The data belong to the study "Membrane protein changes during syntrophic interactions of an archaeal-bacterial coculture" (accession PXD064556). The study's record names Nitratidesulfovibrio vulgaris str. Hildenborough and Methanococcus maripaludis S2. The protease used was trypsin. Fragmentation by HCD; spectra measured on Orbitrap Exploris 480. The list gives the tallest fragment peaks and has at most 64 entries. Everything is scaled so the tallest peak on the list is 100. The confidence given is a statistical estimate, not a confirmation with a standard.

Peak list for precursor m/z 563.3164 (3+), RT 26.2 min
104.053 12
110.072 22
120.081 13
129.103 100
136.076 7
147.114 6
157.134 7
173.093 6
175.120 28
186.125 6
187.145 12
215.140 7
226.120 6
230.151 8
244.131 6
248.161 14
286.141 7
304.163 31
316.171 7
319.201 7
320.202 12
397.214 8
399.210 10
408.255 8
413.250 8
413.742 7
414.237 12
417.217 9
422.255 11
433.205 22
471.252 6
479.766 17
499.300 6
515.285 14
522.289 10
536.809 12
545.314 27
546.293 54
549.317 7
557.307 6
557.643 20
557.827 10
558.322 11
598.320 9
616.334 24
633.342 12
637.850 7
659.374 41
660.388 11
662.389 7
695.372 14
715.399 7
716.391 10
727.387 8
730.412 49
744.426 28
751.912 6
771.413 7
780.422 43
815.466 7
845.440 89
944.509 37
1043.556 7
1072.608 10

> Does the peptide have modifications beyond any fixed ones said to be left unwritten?
No, nothing to report.

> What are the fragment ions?
175.120: y1+ +R, 304.163: y2+ +E, 433.205: y3+ +E, 546.293: y4+ +L, 659.374: y5+ +L, 730.412: y6+ +A, 845.440: y7+ +D, 944.509: y8+ +V, 1072.608: y9+ +K, 536.809: y9++, 637.850: y11++ +TT, 695.372: y12++ +D, 751.912: y13++ +I, 780.422: y14++ +G, 186.125: b2+ +KG, 414.237: b4+ +ID, 515.285: b5+ +T, 616.334: b6+ +T, 744.426: b7+ +K, 422.255: b8++ +V, 479.766: b9++ +D, 771.413: y14-H2O++, 397.214: b4-NH3+, 598.320: b6-H2O+, 413.250: b8-H2O++, 413.742: b8-NH3++, 471.252: b9-NH3++, 557.307: parent-H2O+++, 557.643: parent-NH3+++, 230.151: internal TK, 286.141: internal GID

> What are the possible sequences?
KGIDTTKVDALLEER (near certain)